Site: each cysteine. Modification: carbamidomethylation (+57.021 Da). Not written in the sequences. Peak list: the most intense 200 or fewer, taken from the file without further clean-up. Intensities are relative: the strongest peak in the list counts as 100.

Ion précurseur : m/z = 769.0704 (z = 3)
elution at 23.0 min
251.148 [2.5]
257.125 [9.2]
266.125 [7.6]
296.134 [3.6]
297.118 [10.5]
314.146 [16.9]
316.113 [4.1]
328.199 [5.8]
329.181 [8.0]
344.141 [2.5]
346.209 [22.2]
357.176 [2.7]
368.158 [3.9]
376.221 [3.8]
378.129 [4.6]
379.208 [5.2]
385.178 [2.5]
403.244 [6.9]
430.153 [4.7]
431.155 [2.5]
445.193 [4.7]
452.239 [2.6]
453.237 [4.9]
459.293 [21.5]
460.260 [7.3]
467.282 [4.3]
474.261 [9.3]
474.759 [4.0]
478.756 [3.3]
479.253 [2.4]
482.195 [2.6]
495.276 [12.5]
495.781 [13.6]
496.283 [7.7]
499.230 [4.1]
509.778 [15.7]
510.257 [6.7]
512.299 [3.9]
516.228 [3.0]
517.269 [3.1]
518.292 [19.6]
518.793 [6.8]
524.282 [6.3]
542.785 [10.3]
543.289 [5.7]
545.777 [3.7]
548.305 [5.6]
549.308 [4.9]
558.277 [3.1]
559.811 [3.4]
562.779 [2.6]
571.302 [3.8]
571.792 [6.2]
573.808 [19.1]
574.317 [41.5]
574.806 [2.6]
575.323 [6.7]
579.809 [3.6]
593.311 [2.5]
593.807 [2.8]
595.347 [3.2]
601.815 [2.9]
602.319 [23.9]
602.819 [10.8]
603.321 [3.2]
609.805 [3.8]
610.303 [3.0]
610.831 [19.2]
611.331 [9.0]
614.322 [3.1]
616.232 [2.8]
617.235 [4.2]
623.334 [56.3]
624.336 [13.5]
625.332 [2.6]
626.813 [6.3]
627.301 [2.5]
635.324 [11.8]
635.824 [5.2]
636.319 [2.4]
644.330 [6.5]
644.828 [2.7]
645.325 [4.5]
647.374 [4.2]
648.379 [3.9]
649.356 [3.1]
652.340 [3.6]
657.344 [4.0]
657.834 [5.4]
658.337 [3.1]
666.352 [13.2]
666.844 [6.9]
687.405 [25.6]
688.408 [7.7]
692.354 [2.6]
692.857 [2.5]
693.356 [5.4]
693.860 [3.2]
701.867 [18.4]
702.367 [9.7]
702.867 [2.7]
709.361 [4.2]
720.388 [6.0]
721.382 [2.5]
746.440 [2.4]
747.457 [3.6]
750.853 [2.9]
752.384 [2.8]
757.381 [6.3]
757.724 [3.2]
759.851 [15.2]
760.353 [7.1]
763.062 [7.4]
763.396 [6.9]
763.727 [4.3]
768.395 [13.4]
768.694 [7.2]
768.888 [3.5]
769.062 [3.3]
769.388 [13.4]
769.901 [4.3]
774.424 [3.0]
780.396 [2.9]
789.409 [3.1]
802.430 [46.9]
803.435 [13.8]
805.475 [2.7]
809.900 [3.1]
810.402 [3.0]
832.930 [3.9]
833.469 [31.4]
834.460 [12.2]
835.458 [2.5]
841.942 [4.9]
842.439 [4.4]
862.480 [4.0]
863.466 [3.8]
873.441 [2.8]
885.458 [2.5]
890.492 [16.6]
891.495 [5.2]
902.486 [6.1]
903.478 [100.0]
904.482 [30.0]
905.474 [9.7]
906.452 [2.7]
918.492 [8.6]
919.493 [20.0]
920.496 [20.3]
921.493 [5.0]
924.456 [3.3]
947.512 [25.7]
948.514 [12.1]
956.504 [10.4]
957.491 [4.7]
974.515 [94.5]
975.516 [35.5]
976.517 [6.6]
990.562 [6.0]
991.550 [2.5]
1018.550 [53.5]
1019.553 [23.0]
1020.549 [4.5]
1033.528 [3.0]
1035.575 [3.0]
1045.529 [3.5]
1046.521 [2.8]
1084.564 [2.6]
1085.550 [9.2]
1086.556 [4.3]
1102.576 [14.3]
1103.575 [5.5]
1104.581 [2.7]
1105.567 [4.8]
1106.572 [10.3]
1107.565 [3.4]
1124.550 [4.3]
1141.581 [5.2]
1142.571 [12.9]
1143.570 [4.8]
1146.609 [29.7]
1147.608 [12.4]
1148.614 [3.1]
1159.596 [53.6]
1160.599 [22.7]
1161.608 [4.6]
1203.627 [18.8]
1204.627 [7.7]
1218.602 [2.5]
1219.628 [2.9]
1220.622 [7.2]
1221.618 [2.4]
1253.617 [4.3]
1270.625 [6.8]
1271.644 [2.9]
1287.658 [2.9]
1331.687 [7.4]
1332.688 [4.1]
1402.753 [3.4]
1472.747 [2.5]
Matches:
1. IMIHQPLGGAQGQATDIDIQAK (confidence 0.99)
Mods: none; Elemental formula: C99H165N29O32S; Theoretical neutral mass: 2304.1896 Da; Precursor mass error: -0.1 ppm; Matched intensity: 72%; Bond coverage: 16 of 21; Protein match: ATP-dependent Clp protease proteolytic subunit 2 (clpP2, O30612); Location: 119-140; Taxon: Myxococcus xanthus; Measured neutral mass: 2304.189 Da; Residues whose order the peaks leave open: I1-H4, Q20-K22
Identified fragments: y3 (346.21), y4 (459.29), y5 (574.32), y6 (687.41), y7 (802.43), y8 (903.48), y8++ (452.24), y9 (974.52), y10 (1102.58), y11 (1159.60), y12 (1287.66), y12++ (644.33), y15 (1472.75), y17++ (841.94), b4 (495.28), b5 (623.33), b6 (720.39), b7 (833.47), b8 (890.49), b9 (947.51), b9++ (474.26), b10 (1018.55), b10++ (509.78), b11 (1146.61), b11++ (573.81), b12 (1203.63), b12++ (602.32), b13 (1331.69), b13++ (666.35), b14++ (701.87), b15++ (752.38), b16++ (809.90), y3-H2O (328.20), y3-NH3 (329.18), y9-H2O (956.50), y9-NH3 (957.49), y9-H2O++ (478.76), y10-H2O (1084.56), y10-NH3 (1085.55), y10-H2O++ (542.79), y11-H2O (1141.58), y11-NH3 (1142.57), y11-H2O++ (571.30), y11-NH3++ (571.79), y12-NH3 (1270.63), y12-H2O++ (635.32), y17-H2O++ (832.93), b12-H2O++ (593.31), b12-NH3++ (593.81), b13-H2O++ (657.34), b13-NH3++ (657.83), b14-NH3++ (693.36), a4 (467.28), a7 (805.48), a10 (990.56), prec-H2O+++ (763.06), internal-GAQ (257.13), internal-HQ (266.13), internal-QGQ (314.15), internal-DIQ (357.18), internal-IHQ (379.21), internal-TDID (445.19), internal-PLGGAQ (524.28), b9++ M+1 (474.76), y9-H2O++ M+1 (479.25), b4 M+1 (496.28), y10-H2O++ M+1 (543.29), y5 M+1 (575.32), b12++ M+1 (602.82), b12++ M+2 (603.32), b5 M+1 (624.34), y12-H2O++ M+1 (635.82), y12++ M+1 (644.83), b13-NH3++ M+1 (658.34), y6 M+1 (688.41), b14-NH3++ M+1 (693.86), b14++ M+1 (702.37), b14++ M+2 (702.87), prec-H2O+++ M+1 (763.40), prec-H2O+++ M+2 (763.73), y7 M+1 (803.44), b16++ M+1 (810.40), y17++ M+1 (842.44), b8 M+1 (891.50), y8 M+1 (904.48), b9 M+1 (948.51), y9 M+1 (975.52), y9 M+2 (976.52), b10 M+1 (1019.55), b10 M+2 (1020.55), y10-NH3 M+1 (1086.56), y10 M+1 (1103.58), y10 M+2 (1104.58), y11-NH3 M+1 (1143.57), b11 M+1 (1147.61), b11 M+2 (1148.61), y11 M+1 (1160.60), y11 M+2 (1161.61), b12 M+1 (1204.63), b13 M+1 (1332.69)

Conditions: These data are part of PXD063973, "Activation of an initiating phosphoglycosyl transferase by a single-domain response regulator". Material from Myxococcus xanthus DK 1622 was analysed. Proteins were digested with trypsin. Fragmentation: HCD; instrument: Orbitrap Exploris 480.